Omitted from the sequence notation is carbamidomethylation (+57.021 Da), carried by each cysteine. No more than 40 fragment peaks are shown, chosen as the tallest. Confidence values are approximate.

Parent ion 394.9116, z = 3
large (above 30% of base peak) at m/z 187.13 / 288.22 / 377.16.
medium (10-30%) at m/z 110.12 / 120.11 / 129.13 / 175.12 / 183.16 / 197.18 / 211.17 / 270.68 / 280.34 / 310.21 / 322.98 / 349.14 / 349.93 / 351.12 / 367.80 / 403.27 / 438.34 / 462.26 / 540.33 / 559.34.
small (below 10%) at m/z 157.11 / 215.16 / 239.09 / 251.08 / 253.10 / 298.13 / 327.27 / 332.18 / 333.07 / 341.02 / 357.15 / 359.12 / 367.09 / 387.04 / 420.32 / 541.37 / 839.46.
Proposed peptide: KVPLVSPISSR
Assignment confidence: 99%
Mods: none
Elemental formula: C53H95N15O15
Precursor error: -0.2 ppm
Matched intensity: 25%
Cleavages seen: 5 of 10
From protein: Coiled-coil domain-containing protein 80 (Ccdc80, Q8R2G6)
Residues: 37-47
Precursor neutral mass: 1181.713 Da
Annotation: 157.11 y1-H2O, 175.12 y1, 211.17 b2-NH3, 280.34 y5++, 332.18 y3-NH3, 349.14 y3, 420.32 b4-H2O, 438.34 b4, 462.26 y4, 559.34 y5

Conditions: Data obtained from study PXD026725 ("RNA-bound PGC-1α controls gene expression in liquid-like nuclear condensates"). Organism(s): Mus musculus. The study asks how the C-terminal domain of the transcriptional coactivator PGC-1α binds RNA and assembles protein complexes in muscle cells. Recombinant His-tagged PGC-1α CTD was used to pull down interacting proteins from C2C12 myotube nuclear extracts, with or without RNase treatment, against no-bait controls; TMT proteomics was also performed. Cleaved with trypsin. The fragment scans are low resolution (about ±0.5 m/z).